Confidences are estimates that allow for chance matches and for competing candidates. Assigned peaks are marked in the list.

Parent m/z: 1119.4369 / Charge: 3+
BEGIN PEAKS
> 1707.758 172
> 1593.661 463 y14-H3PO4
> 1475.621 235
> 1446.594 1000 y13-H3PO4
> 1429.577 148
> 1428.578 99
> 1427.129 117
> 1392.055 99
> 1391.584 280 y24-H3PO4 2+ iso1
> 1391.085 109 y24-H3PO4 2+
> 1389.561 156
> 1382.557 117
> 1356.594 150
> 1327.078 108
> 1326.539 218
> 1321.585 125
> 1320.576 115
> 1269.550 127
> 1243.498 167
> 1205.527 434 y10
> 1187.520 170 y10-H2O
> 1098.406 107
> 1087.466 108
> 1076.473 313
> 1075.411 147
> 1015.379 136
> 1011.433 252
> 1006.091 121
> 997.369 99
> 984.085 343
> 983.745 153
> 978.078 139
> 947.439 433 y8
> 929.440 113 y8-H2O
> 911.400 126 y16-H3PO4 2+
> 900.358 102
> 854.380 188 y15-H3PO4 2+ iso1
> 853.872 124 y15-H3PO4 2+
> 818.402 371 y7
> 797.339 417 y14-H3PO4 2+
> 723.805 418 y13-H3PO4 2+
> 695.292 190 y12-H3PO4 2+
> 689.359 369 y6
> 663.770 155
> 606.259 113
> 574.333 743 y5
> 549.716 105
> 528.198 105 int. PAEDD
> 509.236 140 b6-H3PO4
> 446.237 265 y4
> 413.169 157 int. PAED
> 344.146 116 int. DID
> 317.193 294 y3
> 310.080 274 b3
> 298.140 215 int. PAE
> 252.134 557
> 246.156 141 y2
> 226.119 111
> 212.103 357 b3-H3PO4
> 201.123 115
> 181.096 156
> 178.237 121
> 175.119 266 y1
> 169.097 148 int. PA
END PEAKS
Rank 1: GAT[Phospho]PAEDDEDKDIDLFGS[Phospho]DEEEEDKEAAR (99%)
PTMs: phosphorylation on T3 and phosphorylation on S18
Calculated monoisotopic mass: 3355.2814 Da
Precursor mass error: +2.2 ppm
Explained intensity: 60%
From protein: Elongation factor 1-delta (Eef1d, P57776)
Taxon: Mus musculus
Measured neutral mass: 3355.289 Da
Order not shown by the fragments: G1-T3, P4-D19

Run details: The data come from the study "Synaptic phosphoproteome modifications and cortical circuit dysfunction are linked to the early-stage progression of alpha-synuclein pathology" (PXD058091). The sample was sourced from Mus musculus. Recorded for this sample: strain: C57; material: sensorimotor cortex homogenate; treatment: monomeric alpha-synuclein (control); time: 3 months post-injection; extract: phosphopeptide enrichment (PolyMAC). Cleaved with trypsin. Instrument: Orbitrap Fusion Lumos, HCD.